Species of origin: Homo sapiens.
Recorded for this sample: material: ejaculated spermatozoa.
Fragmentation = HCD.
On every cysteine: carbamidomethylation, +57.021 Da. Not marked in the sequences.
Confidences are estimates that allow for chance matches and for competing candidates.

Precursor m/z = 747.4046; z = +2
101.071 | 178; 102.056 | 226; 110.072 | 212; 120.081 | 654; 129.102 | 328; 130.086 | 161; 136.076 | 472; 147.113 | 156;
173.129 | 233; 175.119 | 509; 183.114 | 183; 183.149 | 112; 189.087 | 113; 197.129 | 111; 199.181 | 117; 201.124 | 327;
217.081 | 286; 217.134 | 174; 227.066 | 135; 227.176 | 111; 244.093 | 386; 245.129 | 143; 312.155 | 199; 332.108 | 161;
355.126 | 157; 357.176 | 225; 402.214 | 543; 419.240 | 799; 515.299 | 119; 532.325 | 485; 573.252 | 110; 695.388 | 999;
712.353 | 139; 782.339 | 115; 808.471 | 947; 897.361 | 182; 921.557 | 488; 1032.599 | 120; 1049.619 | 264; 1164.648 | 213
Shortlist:
* LSEDQLLYLPFR - firm, 99%
Mods: none
Formula: C70H108N16O20
Theoretical neutral mass: 1492.7926 Da
Precursor mass error: +1.4 ppm
Intensity explained: 84%
Cleavages seen: 9 of 11
Protein match: Prostatic acid phosphatase (ACP3, P15309)
Location: 148-159
Species: Homo sapiens
Order not shown by the fragments: L1-S2, P10-F11
Identified fragments: immonium Q at 101.071, immonium E at 102.056, immonium F at 120.081, immonium Y at 136.076, a2 at 173.129, y1 at 175.119, b2-H2O at 183.114, internal SE-CO at 189.087, internal LL-CO at 199.181, b2 at 201.124, internal SE at 217.081, internal PF-CO at 217.134, internal LL at 227.176, internal DQ at 244.093, internal PF at 245.129, b3-H2O at 312.155, internal SED at 332.108, internal DQL at 357.176, y3-NH3 at 402.214, y3 at 419.240, y4-NH3 at 515.299, y4 at 532.325, b5 at 573.252, y5 at 695.388, y6 at 808.471, y7 at 921.557, y8-NH3 at 1032.599, y8 at 1049.619, y9 at 1164.648